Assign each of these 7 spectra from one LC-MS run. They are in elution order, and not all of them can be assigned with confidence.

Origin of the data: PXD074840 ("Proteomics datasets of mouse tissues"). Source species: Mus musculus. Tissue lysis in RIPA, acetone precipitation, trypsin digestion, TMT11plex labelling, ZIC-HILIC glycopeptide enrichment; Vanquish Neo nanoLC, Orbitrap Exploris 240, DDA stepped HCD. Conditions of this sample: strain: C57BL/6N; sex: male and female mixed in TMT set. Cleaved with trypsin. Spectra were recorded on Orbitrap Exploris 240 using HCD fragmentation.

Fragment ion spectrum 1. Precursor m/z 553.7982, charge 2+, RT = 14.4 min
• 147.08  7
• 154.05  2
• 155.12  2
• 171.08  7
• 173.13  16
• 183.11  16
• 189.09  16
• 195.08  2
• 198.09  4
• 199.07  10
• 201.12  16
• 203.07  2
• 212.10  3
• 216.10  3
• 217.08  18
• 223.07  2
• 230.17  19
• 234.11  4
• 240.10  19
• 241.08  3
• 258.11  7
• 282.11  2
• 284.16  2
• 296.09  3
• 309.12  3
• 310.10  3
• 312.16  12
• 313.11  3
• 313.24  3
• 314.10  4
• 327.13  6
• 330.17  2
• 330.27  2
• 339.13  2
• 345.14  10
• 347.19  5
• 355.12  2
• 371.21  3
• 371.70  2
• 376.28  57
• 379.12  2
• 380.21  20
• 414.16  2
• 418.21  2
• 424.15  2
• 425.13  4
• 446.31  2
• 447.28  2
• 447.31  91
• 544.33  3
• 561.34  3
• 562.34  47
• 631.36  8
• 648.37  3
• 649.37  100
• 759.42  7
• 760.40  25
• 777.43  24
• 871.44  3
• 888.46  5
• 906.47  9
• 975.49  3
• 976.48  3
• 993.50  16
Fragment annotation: 376.28 is y1+, 447.31 is y2+, 562.34 is y3+, 649.37 is y4+, 777.43 is y5+, 906.47 is y6+, 993.50 is y7+, 201.12 is b2+, 330.17 is b3+, 544.33 is y3-H2O+, 631.36 is y4-H2O+, 759.42 is y5-H2O+, 760.40 is y5-NH3+, 380.21 is y5-H2O++, 888.46 is y6-H2O+, 975.49 is y7-H2O+, 976.48 is y7-NH3+, 183.11 is b2-H2O+, 312.16 is b3-H2O+, 173.13 is a2+, 189.09 is int SE-CO, 198.09 is int QS-H2O, 199.07 is int SE-H2O, 203.07 is int SD, 216.10 is int QS, 217.08 is int SE, 240.10 is int EQ-H2O, 258.11 is int EQ, 327.13 is int SEQ-H2O, 345.14 is int SEQ, 230.17 is cleaved tag
Suggested sequence: ISEQSDAK(tmt)
How sure: 99%

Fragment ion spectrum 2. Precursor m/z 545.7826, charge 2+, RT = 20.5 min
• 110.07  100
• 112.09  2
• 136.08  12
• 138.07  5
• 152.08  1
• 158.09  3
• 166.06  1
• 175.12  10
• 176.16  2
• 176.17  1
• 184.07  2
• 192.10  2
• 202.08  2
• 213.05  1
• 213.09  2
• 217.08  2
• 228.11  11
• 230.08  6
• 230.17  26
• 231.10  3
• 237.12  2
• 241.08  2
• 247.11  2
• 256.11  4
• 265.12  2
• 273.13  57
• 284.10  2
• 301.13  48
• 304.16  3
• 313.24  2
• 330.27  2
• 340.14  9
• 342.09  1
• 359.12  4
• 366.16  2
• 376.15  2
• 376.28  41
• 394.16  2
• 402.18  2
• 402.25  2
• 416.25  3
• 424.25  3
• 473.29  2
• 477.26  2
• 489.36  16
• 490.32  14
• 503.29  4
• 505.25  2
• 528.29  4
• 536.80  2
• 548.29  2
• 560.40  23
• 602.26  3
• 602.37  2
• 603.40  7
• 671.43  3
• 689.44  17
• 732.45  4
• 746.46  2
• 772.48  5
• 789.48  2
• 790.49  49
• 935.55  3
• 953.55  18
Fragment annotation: 376.28 is y1+, 490.32 is y2+, 603.40 is y3+, 732.45 is y4+, 230.08 is b2+, 359.12 is b3+, 473.29 is y2-NH3+, 213.05 is b2-NH3+, 342.09 is b3-NH3+, 202.08 is a2+, 230.17 is cleaved tag
Suggested sequence: NDEELNK(tmt)
How sure: 70%

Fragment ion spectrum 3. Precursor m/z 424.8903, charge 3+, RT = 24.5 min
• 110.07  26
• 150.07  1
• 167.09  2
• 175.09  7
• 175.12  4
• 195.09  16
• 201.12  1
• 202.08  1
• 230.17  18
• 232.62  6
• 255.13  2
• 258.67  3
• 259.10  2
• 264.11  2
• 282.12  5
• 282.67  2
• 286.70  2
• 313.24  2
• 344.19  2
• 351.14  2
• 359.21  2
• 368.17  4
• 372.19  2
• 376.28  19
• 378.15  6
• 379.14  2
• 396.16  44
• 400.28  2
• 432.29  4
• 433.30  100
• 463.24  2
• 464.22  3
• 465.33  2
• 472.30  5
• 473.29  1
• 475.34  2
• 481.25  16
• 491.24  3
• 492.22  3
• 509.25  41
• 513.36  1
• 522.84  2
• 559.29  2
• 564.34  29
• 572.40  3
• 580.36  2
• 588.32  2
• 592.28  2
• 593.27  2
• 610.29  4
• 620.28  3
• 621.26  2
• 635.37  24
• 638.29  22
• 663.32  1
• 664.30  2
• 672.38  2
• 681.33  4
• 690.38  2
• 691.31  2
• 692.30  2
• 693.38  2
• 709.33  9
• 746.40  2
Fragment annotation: 376.28 is y1+, 433.30 is y2+, 564.34 is y3+, 282.67 is y3++, 635.37 is y4+, 195.09 is b2+, 282.12 is b3+, 396.16 is b4+, 509.25 is b5+, 255.13 is b5++, 638.29 is b6+, 709.33 is b7+, 746.40 is y5-H2O+, 559.29 is y9-H2O++, 264.11 is b3-H2O+, 378.15 is b4-H2O+, 379.14 is b4-NH3+, 491.24 is b5-H2O+, 492.22 is b5-NH3+, 620.28 is b6-H2O+, 621.26 is b6-NH3+, 691.31 is b7-H2O+, 692.30 is b7-NH3+, 167.09 is a2+, 368.17 is a4+, 481.25 is a5+, 610.29 is a6+, 681.33 is a7+, 202.08 is int SN, 259.10 is int GSN, 372.19 is int GSNL, 110.07 is imm(H), 230.17 is cleaved tag
Suggested sequence: HGSNLEAMGK(tmt)
How sure: 99%

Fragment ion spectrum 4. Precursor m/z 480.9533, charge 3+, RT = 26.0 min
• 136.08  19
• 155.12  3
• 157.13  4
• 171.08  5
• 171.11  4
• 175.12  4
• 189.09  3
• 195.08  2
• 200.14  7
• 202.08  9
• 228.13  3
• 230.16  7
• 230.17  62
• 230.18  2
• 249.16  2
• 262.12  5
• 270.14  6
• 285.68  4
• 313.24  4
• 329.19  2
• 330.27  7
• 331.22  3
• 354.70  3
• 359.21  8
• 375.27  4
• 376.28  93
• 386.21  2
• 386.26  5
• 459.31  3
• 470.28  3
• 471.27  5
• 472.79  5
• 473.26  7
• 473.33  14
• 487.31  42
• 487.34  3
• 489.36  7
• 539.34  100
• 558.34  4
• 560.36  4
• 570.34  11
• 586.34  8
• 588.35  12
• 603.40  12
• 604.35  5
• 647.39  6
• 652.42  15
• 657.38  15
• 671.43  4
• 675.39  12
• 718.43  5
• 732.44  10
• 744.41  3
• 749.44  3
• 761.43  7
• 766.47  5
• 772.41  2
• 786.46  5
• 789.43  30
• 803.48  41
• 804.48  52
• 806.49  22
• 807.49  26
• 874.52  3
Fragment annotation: 376.28 is y1+, 539.34 is y2+, 652.42 is y3+, 766.47 is y4+, 487.31 is b2+, 588.35 is b3+, 675.39 is b4+, 789.43 is b5+, 749.44 is y4-NH3+, 470.28 is b2-NH3+, 570.34 is b3-H2O+, 285.68 is b3-H2O++, 657.38 is b4-H2O+, 329.19 is b4-H2O++, 386.21 is b5-H2O++, 330.27 is a1+, 459.31 is a2+, 560.36 is a3+, 647.39 is a4+, 761.43 is a5+, 171.08 is int TS-H2O, 189.09 is int TS, 200.14 is int NL-CO, 202.08 is int SN, 228.13 is int NL, 136.08 is imm(Y), 230.17 is cleaved tag
Suggested sequence: K(tmt)ETSNLYK(tmt)
How sure: 85%
Also possible: (tmt)-KETSNLYK(tmt) 10%

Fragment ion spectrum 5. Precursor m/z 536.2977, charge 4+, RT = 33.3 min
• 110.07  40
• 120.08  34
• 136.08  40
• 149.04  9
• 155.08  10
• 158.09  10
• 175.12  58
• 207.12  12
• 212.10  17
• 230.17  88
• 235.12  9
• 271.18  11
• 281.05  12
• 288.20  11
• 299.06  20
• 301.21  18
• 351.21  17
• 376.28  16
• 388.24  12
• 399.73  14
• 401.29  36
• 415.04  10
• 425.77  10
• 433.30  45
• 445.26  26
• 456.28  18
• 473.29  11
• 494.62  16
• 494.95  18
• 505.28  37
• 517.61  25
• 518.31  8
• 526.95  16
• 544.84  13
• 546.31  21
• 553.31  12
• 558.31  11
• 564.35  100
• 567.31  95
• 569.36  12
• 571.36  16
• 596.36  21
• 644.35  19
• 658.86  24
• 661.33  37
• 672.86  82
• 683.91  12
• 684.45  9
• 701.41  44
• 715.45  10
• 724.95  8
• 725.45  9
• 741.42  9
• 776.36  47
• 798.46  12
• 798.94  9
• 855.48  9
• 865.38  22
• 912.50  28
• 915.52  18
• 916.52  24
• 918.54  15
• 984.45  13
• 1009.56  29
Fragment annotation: 175.12 is y1+, 288.20 is y2+, 401.29 is y3+, 564.35 is y4+, 701.41 is y5+, 351.21 is y5++, 798.46 is y6+, 399.73 is y6++, 855.48 is y7+, 912.50 is y8+, 1009.56 is y9+, 505.28 is y9++, 683.91 is y10++, 456.28 is y10+++, 741.42 is y11++, 494.62 is y11+++, 798.94 is y12++, 301.21 is b1+, 388.24 is b2+, 445.26 is b3+, 546.31 is b4+, 661.33 is b5+, 776.36 is b6+, 567.31 is b7++, 644.35 is b9++, 672.86 is b10++, 526.95 is b12+++, 158.09 is y1-NH3+, 271.18 is y2-NH3+, 558.31 is b7-H2O++, 518.31 is a4+, 155.08 is int PG, 207.12 is int PH-CO, 212.10 is int PGG, 235.12 is int PH, 473.29 is int DK(tmt), 569.36 is int K(tmt)PGG, 110.07 is imm(H), 136.08 is imm(Y), 230.17 is cleaved tag, 494.95 is y11+++ isotope
Suggested sequence: (tmt)-ASGTN(deam)DK(tmt)PGGPHYILR
How sure: 99%

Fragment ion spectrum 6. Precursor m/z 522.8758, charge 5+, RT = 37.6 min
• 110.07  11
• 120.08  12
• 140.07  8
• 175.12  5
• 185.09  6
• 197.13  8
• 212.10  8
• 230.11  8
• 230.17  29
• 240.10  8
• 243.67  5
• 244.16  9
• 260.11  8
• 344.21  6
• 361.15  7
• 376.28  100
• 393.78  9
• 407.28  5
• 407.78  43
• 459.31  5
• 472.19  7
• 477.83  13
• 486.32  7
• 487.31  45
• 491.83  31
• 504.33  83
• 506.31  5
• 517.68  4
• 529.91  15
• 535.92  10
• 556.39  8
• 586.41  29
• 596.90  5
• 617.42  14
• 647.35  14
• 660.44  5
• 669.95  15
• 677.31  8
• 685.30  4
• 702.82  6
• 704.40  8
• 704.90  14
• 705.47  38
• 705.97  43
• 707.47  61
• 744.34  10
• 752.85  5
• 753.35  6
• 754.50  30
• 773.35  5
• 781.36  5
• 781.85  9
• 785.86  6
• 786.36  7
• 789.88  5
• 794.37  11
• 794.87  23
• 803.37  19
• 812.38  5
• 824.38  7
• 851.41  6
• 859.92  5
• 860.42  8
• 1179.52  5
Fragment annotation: 376.28 is y1+, 504.33 is y2+, 617.42 is y3+, 230.11 is b2+, 361.15 is b3+, 812.38 is b14++, 486.32 is y2-H2O+, 487.31 is y2-NH3+, 244.16 is y2-NH3++, 212.10 is b2-H2O+, 472.19 is b4-NH3+, 685.30 is b6-H2O+, 1179.52 is b10-NH3+, 702.82 is b12-NH3++, 752.85 is b13-H2O++, 803.37 is b14-H2O++, 859.92 is b15-H2O++, 860.42 is b15-NH3++, 110.07 is imm(H), 230.17 is cleaved tag, 753.35 is b13-H2O++ isotope
Suggested sequence: QTMQVDEHARPQTTLEQLQK(tmt)
How sure: 90%

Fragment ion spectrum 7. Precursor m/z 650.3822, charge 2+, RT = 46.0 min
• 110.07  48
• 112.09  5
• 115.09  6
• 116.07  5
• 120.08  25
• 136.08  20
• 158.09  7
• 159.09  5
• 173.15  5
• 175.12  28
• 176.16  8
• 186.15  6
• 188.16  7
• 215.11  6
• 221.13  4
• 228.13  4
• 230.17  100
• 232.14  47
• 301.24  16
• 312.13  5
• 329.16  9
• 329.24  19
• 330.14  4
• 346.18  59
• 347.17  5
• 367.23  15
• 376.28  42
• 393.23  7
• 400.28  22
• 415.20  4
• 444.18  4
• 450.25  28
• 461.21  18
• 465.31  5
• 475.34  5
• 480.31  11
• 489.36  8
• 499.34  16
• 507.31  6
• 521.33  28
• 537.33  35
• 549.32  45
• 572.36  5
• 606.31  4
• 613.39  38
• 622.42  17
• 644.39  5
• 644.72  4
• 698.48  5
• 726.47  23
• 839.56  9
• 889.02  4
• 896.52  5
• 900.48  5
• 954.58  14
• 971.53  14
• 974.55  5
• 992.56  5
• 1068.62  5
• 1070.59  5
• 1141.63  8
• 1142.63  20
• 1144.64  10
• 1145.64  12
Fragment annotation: 175.12 is y1+, 232.14 is y2+, 347.17 is y3+, 461.21 is y4+, 900.48 is y8+, 971.53 is y9+, 329.24 is b1+, 400.28 is b2+, 499.34 is b3+, 613.39 is b4+, 726.47 is b5+, 839.56 is b6+, 1068.62 is b8+, 158.09 is y1-NH3+, 215.11 is y2-NH3+, 329.16 is y3-H2O+, 330.14 is y3-NH3+, 444.18 is y4-NH3+, 301.24 is a1+, 698.48 is a5+, 112.09 is imm(R-NH3), 230.17 is cleaved tag
Suggested sequence: (tmt)-VAVNILNN(deam)GR
How sure: 55%
Also possible: (tmt)-VAVNILN(deam)NGR 45%